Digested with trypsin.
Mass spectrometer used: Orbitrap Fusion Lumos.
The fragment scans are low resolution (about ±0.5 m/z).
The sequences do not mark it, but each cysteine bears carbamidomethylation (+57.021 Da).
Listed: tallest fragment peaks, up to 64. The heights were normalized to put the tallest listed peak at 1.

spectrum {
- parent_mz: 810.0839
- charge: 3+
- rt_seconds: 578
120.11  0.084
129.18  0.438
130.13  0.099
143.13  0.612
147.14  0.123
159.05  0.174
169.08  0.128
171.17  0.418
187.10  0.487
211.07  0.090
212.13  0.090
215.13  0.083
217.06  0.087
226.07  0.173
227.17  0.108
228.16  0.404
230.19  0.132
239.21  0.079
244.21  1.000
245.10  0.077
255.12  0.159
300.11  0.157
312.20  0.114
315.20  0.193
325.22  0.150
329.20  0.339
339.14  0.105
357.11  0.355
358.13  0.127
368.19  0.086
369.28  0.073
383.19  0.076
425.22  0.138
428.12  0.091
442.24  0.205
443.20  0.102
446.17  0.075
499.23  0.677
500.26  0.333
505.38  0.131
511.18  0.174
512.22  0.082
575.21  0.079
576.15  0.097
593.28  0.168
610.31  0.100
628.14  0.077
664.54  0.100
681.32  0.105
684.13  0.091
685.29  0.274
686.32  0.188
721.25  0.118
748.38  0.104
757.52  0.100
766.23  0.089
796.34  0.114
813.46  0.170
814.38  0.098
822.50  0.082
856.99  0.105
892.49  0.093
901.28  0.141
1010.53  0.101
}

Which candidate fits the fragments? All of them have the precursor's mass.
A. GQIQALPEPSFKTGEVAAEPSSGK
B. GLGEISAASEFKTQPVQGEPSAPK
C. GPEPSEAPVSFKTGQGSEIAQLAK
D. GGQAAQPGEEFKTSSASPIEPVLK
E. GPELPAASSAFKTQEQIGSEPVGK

Option B. The b and y ions that match come to 2 for A, 14 for B, 3 for C, 5 for D and 2 for E.

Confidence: very strong
Annotated peaks: F immonium = 120.11, y1-H2O = 129.18, a2 = 143.13, y1 = 147.14, b2 = 171.17, b3 = 228.16, y2 = 244.21, y3 = 315.20, a4 = 329.20, b4-H2O = 339.14, b4 = 357.11, a5 = 442.24, y5 = 499.23, y10++ or y14+++ = 505.38, b7-H2O or y6-H2O = 610.31, b8-H2O = 681.32, y13++ = 684.13, y7 = 685.29, y14++ = 757.52, y8 = 813.46, y8 isotope = 814.38, y17++ or b18++ = 901.28